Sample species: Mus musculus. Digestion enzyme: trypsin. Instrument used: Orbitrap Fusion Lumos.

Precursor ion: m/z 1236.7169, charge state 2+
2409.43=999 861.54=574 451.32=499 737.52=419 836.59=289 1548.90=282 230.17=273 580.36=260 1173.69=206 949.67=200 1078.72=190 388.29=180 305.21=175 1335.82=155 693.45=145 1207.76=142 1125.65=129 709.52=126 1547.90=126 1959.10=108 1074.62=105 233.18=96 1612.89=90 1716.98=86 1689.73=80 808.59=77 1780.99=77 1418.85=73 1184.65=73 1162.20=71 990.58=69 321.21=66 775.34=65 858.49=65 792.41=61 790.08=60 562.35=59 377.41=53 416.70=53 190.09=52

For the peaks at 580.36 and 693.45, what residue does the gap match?
The interval measures 113.09 and matches leucine or isoleucine (L/I), residue mass 113.08.

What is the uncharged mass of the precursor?
2471.419 Da, obtained as 2 × (m/z − 1.00728).

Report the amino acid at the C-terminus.
That is lysine (K).

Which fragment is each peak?
861.54: y5, 451.32: y1, 737.52: b1, 836.59: b2, 580.36: y2, 949.67: b3, 1078.72: b4, 305.21: cleaved tag, 1335.82: b6, 693.45: y3, 1207.76: b5, 709.52: a1, 1547.90: b8-CH4SO, 808.59: a2, 1418.85: b7-CH4SO, 990.58: y6, 562.35: y2-H2O

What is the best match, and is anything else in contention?
(tmtpro)-K(tmtpro)VIEEQM(ox)EPALEK(tmtpro), probability 0.99